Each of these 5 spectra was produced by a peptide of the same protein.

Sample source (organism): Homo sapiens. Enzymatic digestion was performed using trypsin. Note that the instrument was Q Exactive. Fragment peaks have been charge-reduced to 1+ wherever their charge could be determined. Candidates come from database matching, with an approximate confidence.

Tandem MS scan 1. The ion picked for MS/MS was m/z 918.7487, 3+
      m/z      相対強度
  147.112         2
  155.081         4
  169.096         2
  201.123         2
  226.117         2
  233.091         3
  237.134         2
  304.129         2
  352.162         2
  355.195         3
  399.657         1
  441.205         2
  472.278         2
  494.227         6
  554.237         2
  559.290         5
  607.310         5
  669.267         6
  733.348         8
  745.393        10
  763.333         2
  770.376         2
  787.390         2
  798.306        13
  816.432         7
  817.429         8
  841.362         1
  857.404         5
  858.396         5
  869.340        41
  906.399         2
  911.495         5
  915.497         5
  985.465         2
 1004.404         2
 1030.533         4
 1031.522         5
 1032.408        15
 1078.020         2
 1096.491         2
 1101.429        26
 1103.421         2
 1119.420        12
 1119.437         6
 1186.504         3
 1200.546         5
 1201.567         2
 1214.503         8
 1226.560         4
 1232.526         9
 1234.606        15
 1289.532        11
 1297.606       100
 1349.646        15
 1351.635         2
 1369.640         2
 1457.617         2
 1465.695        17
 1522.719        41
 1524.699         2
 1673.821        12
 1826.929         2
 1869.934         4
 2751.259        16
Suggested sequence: HVDMADEAYSIGPAPSQQSYLSMEK, 0.99
Explained peaks:
y(1) 147.112
y(4) 494.227
y(5) 607.310
y(6) 770.376
y(7) 857.404
y(8) 985.465
y(10) 1200.546
y(11) 1297.606
y(13) 1465.695
y(13)^2+ 733.348
y(14) 1522.719
b(2) 237.134
b(3) 352.162
b(5) 554.237
b(6) 669.267
b(7) 798.306
b(7)^2+ 399.657
b(8) 869.340
b(9) 1032.408
b(10) 1119.437
b(11) 1232.526
b(12) 1289.532
b(14) 1457.617
y(9)-NH3 1096.491
b(10)-H2O 1101.429
b(11)-H2O 1214.503
a(9) 1004.404
int GP 155.081
int PA 169.096
int SI 201.123
int GPA 226.117
int SIGP 355.195
int PSQQ 441.205

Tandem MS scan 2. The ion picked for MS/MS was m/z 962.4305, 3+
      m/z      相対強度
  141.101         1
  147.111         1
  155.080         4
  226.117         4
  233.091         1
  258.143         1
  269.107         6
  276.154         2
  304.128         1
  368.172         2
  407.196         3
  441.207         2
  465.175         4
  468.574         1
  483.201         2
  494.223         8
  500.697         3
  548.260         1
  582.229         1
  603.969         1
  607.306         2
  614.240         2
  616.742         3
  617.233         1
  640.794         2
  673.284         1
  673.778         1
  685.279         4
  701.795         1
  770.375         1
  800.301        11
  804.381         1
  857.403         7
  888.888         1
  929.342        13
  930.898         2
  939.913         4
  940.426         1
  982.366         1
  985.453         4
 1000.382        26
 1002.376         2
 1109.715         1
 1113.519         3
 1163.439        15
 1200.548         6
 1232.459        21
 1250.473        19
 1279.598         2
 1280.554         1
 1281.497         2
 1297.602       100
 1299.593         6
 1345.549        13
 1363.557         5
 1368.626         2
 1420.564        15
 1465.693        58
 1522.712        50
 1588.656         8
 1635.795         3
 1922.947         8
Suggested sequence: MHVDMADEAYSIGPAPSQQSYLSMEK, 0.98
Explained peaks:
y(1) 147.111
y(2) 276.154
y(3) 407.196
y(4) 494.223
y(5) 607.306
y(6) 770.375
y(7) 857.403
y(8) 985.453
y(9) 1113.519
y(10) 1200.548
y(11) 1297.602
y(12) 1368.626
y(13) 1465.693
y(14) 1522.712
y(15) 1635.795
b(2) 269.107
b(3) 368.172
b(4) 483.201
b(5) 614.240
b(6) 685.279
b(7) 800.301
b(8) 929.342
b(8)^2+ 465.175
b(9) 1000.382
b(9)^2+ 500.697
b(10) 1163.439
b(10)^2+ 582.229
b(11) 1250.473
b(12) 1363.557
b(13) 1420.564
b(15) 1588.656
y(2)-H2O 258.143
y(9)-H2O^2+ 548.260
y(11)-H2O 1279.598
y(11)-NH3^2+ 640.794
b(9)-H2O 982.366
b(11)-H2O 1232.459
b(11)-H2O^2+ 616.742
b(12)-H2O 1345.549
b(12)-H2O^2+ 673.284
b(13)-H2O^2+ 701.795
int GP 155.080
int GPA 226.117
int PSQQ 441.207

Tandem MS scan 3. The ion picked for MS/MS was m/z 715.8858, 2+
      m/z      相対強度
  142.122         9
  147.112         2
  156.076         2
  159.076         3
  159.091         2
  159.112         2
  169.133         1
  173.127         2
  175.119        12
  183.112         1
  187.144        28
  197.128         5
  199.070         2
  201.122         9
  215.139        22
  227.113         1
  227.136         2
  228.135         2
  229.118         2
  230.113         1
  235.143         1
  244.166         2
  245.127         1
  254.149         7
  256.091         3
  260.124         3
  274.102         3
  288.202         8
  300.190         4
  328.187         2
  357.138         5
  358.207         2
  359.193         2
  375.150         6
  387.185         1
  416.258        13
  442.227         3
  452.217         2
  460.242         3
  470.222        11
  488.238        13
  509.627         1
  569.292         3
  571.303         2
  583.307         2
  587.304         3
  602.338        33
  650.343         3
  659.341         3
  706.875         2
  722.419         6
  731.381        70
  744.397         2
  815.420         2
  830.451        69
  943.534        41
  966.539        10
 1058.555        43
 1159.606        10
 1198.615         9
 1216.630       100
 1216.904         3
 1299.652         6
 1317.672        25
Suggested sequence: ITGTDLVEWQLR, 0.99
Explained peaks:
y(1) 175.119
y(2) 288.202
y(3) 416.258
y(4) 602.338
y(5) 731.381
y(6) 830.451
y(7) 943.534
y(8) 1058.555
y(9) 1159.606
y(10) 1216.630
y(11) 1317.672
y(11)^2+ 659.341
b(2) 215.139
b(5) 488.238
y(9)-H2O^2+ 571.303
y(10)-H2O 1198.615
y(11)-H2O 1299.652
y(11)-H2O^2+ 650.343
b(2)-H2O 197.128
b(3)-H2O 254.149
b(5)-H2O 470.222
b(6)-H2O 583.307
a(2) 187.144
a(3) 244.166
a(5) 460.242
parent-H2O^2+ 706.875
int TG 159.076
int DL-CO 201.122
int DL 229.118
int GTD-H2O 256.091
int TGT 260.124
int GTD 274.102
int DLV 328.187
int TGTD 375.150
int GTDL 387.185
immonium W 159.091

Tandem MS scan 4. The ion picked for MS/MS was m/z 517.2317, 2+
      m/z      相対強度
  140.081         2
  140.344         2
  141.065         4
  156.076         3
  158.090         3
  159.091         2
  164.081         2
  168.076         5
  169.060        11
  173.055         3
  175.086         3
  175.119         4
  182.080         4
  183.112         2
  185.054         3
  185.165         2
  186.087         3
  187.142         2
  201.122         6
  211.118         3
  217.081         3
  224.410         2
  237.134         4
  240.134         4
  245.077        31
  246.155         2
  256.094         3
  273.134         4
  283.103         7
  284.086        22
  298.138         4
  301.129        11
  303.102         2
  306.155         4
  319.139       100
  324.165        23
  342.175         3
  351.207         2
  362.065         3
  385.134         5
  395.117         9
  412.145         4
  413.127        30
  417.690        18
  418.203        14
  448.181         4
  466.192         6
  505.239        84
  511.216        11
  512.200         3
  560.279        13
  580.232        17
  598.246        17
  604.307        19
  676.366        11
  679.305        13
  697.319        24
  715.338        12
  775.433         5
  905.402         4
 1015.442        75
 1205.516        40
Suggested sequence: QGDEVSVHY, 0.99
Explained peaks:
y(1) 182.080
y(2) 319.139
y(3) 418.203
y(4) 505.239
y(5) 604.307
y(8) 905.402
b(2) 186.087
y(2)-H2O 301.129
b(2)-H2O 168.076
b(2)-NH3 169.060
b(3)-H2O 283.103
b(3)-NH3 284.086
b(4)-H2O 412.145
b(4)-NH3 413.127
b(5)-H2O 511.216
b(5)-NH3 512.200
b(6)-H2O 598.246
b(7)-H2O 697.319
b(8)-H2O^2+ 417.690
a(2) 158.090
int GD 173.055
int DE-CO 217.081
int VH 237.134
int DE 245.077
int SVH-H2O 306.155
int SVH 324.165

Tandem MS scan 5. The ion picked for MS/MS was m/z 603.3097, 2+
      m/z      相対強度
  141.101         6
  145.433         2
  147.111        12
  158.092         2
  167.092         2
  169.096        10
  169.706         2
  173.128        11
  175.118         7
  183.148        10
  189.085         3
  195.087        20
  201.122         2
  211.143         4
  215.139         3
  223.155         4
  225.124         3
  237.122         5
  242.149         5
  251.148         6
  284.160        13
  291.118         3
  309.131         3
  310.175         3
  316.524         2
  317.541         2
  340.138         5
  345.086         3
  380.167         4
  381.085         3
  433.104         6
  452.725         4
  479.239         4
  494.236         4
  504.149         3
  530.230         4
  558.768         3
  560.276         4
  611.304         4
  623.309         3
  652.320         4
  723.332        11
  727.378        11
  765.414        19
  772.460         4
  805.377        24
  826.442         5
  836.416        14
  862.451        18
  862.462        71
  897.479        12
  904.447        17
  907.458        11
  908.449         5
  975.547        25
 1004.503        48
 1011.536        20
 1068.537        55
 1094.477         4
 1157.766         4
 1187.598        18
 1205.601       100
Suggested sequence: HGNAVYLFER, 0.90
Explained peaks:
y(1) 175.118
y(5) 727.378
y(6) 826.442
y(7) 897.479
y(8) 1011.536
y(9) 1068.537
b(2) 195.087
b(3) 309.131
b(4) 380.167
b(5) 479.239
y(1)-NH3 158.092
b(3)-H2O 291.118
a(2) 167.092
parent 1205.601

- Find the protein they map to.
  Methylcrotonoyl-CoA carboxylase subunit alpha, mitochondrial (MCCC1, Q96RQ3).

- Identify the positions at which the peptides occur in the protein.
  MHVDMADEAYSIGPAPSQQSYLSMEK (87-112), HVDMADEAYSIGPAPSQQSYLSMEK (88-112), HGNAVYLFER (265-274), ITGTDLVEWQLR (350-361), QGDEVSVHY (422-430).

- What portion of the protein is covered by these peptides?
  Coverage = 57/725 residues = 8%.